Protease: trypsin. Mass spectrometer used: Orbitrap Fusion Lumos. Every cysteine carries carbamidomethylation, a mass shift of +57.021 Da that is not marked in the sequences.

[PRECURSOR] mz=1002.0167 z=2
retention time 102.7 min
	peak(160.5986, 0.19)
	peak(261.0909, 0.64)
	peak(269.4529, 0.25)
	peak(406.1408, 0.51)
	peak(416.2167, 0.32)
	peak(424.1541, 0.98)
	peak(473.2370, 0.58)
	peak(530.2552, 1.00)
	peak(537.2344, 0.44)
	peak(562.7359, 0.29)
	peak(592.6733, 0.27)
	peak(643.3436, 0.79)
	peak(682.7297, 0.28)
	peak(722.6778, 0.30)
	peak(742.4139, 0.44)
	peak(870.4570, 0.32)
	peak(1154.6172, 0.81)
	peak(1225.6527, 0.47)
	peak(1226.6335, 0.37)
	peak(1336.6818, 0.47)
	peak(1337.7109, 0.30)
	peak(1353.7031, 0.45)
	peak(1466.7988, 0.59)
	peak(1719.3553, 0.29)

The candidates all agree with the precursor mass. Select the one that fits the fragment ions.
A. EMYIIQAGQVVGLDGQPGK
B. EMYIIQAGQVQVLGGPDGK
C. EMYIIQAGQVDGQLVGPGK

B.

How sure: 0.99
Fragment annotation: 416.22 (y4), 473.24 (y5), 530.26 (y6), 643.34 (y7), 742.41 (y8), 870.46 (y9), 1154.62 (y12), 1225.65 (y13), 1353.70 (y14), 1466.80 (y15), 261.09 (b2), 424.15 (b3), 537.23 (b4), 1336.68 (y14-17), 406.14 (b3-18)